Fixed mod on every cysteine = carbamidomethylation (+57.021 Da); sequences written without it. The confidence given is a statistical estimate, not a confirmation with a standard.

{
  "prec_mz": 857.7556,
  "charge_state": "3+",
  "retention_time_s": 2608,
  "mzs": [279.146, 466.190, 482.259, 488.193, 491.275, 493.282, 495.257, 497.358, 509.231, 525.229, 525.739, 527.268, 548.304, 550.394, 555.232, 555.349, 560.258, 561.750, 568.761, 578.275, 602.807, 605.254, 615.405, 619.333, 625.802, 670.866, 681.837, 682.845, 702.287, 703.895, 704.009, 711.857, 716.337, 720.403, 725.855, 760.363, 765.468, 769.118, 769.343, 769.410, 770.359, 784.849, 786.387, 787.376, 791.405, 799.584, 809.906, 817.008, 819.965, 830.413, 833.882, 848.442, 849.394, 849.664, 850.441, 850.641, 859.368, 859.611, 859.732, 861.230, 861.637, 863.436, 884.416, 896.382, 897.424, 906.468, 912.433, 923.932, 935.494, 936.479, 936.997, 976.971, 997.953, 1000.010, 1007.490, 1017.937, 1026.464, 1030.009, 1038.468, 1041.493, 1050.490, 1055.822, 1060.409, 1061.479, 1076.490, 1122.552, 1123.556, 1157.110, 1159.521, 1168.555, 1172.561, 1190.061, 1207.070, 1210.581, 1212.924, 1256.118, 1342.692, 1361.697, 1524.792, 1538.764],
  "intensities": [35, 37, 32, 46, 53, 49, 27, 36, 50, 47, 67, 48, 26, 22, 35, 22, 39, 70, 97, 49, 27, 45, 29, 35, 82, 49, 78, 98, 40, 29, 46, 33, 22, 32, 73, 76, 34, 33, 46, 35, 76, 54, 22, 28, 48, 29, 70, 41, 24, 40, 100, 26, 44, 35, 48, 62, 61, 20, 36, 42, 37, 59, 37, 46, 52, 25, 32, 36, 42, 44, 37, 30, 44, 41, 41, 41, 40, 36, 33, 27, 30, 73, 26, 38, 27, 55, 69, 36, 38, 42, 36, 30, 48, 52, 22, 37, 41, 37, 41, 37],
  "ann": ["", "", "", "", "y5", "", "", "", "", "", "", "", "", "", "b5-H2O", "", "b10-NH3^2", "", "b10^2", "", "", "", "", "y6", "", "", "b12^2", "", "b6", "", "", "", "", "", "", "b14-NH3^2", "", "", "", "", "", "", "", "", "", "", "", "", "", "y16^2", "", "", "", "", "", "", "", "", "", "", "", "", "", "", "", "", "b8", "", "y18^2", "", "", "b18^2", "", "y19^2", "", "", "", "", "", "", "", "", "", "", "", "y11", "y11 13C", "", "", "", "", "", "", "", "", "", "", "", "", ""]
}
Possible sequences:
1. AEDKEEPLHSIISSTESVQGSISK (probable)
PTMs: none
Molecular formula: C108H179N29O43
Share of listed intensity explained: 18%
Observed mass: 2570.245 Da
Peptide ends: one end was not made by the enzyme
Residues the ladder does not order: A1-E5, P7-L8, H9-S10, S14-V18, G20-K24

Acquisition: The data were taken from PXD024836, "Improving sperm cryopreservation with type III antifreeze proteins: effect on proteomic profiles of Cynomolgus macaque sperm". Recorded for this sample: organism: Macaca fascicularis; material: sperm. The peptides come from proteins digested with trypsin. Recorded on timsTOF Pro.